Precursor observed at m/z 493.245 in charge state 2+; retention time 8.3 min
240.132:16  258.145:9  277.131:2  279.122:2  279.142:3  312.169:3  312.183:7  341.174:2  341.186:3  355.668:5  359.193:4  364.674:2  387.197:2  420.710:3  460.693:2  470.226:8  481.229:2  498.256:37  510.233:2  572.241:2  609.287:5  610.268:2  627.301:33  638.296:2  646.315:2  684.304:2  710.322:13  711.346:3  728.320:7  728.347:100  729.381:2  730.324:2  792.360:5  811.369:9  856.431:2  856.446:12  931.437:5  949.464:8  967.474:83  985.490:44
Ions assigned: [(312.183, "y2 +HR"), (498.256, "y3 +W"), (627.301, "y4 +E"), (728.347, "y5 +T"), (364.674, "y5++"), (856.446, "y6 +K"), (258.145, "b2 +EK"), (359.193, "b3 +T"), (811.369, "b6 +EWH"), (481.229, "y3-NH3"), (609.287, "y4-H2O"), (610.268, "y4-NH3"), (355.668, "y5-H2O++"), (240.132, "b2-H2O"), (341.186, "b3-H2O"), (470.226, "b4-H2O"), (985.490, "precursor")]
Call: EKTEWHR (very strong)
Formula: C43H64N14O13
Theoretical neutral mass: 984.4777 Da
Share of listed intensity explained: 65%
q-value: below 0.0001
Source protein: Single-stranded DNA-binding protein (ssb, Q9A894)
Taxon: Caulobacter vibrioides
Order not shown by the fragments: none

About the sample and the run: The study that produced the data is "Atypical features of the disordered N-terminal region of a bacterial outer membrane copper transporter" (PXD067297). Sample source (organism): Caulobacter vibrioides NA1000. Recorded for this sample: strain: NA1000; medium: PYE. Digestion protease: trypsin. The peptides were measured on timsTOF Pro.